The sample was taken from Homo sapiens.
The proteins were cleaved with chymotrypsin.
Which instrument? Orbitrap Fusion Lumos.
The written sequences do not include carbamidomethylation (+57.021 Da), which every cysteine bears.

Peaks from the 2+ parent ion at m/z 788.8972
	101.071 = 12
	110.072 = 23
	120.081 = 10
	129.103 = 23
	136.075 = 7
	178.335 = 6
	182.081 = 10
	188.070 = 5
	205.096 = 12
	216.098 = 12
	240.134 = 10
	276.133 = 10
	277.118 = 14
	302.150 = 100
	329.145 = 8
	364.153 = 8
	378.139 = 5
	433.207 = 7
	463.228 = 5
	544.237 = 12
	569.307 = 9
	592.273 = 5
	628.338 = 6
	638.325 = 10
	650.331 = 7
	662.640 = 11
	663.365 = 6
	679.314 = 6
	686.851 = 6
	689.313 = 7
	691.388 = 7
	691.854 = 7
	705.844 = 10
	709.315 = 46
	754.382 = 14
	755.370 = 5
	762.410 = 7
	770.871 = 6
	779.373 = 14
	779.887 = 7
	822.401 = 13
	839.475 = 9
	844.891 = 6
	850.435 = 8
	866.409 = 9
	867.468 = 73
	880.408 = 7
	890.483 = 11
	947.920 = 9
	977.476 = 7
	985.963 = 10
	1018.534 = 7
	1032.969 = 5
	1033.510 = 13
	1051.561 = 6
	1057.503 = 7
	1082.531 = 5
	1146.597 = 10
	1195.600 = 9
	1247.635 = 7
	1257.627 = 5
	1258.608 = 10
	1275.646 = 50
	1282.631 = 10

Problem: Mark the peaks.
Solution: 205.096 [y1], 302.150 [y2], 691.388 [b6], 890.483 [b8], 1018.534 [b9], 1146.597 [b10], 1275.646 [b11], 638.325 [b11^2+], 686.851 [b12^2+], 1257.627 [b11-18], 1258.608 [b11-17], 779.887 [prec-18^2+], 101.071 [imm Q], 110.072 [imm H]

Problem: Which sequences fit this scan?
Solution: KNPTHLAQQQEPW - confident, 99%

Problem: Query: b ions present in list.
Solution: b6, b8, b9, b10, b11 and b12.

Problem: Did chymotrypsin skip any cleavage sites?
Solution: The count is 1, after L6.